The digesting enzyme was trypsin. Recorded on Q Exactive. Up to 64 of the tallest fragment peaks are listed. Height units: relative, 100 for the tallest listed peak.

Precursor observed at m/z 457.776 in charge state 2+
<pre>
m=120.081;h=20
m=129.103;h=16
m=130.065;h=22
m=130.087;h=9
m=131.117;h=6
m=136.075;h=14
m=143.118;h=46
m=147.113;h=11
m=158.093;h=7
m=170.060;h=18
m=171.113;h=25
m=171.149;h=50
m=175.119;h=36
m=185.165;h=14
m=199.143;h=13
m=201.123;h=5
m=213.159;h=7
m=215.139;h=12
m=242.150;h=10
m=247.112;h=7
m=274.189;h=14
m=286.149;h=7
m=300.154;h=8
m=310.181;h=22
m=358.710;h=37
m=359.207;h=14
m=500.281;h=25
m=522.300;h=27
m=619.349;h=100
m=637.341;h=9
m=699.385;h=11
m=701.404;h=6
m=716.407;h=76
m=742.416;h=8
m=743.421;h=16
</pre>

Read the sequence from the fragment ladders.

Precursor record: m/z 457.776 | charge 2+ | neutral mass 913.537 Da.

Here is the y series, read from the C-terminus and starting from water plus a proton (19.018):
y1 175.119: +156.101 = R
y? 522.300: +347.181 = a gap, left open
y? 619.349: +97.049 = P
y? 716.407: +97.058 = P
Last y ion to whole peptide (MH+): 198.14 = maybe V + V

Result: <198.14>PP<347.181>R, incomplete where a mass is shown.

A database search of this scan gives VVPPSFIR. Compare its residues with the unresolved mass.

- VV: calculated 198.137, observed 198.14
- SFI: calculated 347.185, observed 347.181
Peptide mass: 913.539 Da (calculated).

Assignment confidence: fairly confident
Annotation: 120.081 is immonium F, 158.093 is y1-NH3, 171.149 is a2, 175.119 is y1, 199.143 is b2, 310.181 is y5++, 358.710 is y6++, 522.300 is y4, 619.349 is y5, 699.385 is y6-NH3, 716.407 is y6